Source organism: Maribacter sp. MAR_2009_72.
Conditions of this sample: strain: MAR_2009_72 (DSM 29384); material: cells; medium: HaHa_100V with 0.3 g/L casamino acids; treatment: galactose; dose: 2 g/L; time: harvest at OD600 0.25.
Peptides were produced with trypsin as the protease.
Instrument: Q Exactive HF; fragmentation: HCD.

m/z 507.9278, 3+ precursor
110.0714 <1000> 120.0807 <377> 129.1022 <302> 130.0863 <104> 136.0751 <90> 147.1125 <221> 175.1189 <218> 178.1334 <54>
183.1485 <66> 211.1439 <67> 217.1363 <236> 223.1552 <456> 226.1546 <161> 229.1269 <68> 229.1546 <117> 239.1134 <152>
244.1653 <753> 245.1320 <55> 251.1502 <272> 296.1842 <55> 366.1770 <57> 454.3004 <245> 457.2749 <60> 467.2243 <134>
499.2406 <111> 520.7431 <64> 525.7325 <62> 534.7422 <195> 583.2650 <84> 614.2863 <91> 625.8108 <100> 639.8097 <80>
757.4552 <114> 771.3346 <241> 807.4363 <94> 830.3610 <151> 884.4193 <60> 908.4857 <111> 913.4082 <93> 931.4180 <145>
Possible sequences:
* HIDTFTDTHPIPK, probability 99%
Modified residues: none
Elemental formula: C69H104N18O21
Theoretical neutral mass: 1520.7623 Da
Precursor mass error: -0.5 ppm
Matched intensity: 76%
Residues whose order the peaks leave open: H1-I2
Ion assignments: immonium H = 110.0714, immonium F = 120.0807, y1-H2O = 129.1022, y1-NH3 = 130.0863, y1 = 147.1125, PI-CO internal = 183.1485, PI internal = 211.1439, a2 = 223.1552, y2-H2O = 226.1546, TH internal = 239.1134, y2 = 244.1653, b2 = 251.1502, y5^2 = 296.1842, b3 = 366.1770, y4 = 454.3004, b4 = 467.2243, b9-H2O^2 = 525.7325, b9^2 = 534.7422, b10^2 = 583.2650, b11^2 = 639.8097, y7 = 807.4363, b7 = 830.3610, y8 = 908.4857, b8-H2O = 913.4082, b8 = 931.4180